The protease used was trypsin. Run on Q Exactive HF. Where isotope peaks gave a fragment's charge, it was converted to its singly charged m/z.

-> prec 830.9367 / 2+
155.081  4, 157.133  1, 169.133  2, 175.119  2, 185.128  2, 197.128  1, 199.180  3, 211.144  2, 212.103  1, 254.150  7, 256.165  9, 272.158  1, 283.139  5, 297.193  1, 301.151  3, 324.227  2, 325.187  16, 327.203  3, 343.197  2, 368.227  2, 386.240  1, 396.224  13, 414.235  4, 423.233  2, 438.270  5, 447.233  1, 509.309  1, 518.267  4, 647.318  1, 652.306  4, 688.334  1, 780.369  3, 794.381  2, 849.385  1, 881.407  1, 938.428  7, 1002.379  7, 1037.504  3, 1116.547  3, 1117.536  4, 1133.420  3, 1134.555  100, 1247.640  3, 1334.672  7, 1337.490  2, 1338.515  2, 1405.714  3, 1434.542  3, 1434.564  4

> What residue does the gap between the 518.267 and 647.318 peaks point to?
The separation is 129.051, consistent with glutamate (E) at residue mass 129.043.

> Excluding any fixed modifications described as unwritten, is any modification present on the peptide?
No reportable modification.

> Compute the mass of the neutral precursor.
1659.859 Da; that is (m/z − 1.00728) times 2.

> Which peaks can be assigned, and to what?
[(175.119, "y1+ +R"), (447.233, "y5+"), (518.267, "y6+ +A"), (647.318, "y7+ +E"), (794.381, "y8+ +F"), (881.407, "y9+ +S"), (938.428, "y10+ +G"), (1037.504, "y11+ +V"), (1134.555, "y12+ +P"), (1247.640, "y13+ +I"), (1334.672, "y14+ +S"), (1405.714, "y15+ +A"), (256.165, "b3+ +AAI"), (327.203, "b4+ +A"), (414.235, "b5+ +S"), (1116.547, "y12-H2O+"), (1117.536, "y12-NH3+"), (396.224, "b5-H2O+"), (509.309, "b6-H2O+"), (386.240, "a5+"), (157.133, "internal AI-CO"), (169.133, "internal PV-CO"), (185.128, "internal AI"), (197.128, "internal PV"), (211.144, "internal IP"), (254.150, "internal PVG"), (343.197, "internal AIAS")]

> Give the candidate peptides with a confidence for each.
1) AAIASIPVGSFEAGASGR (confident, 99%)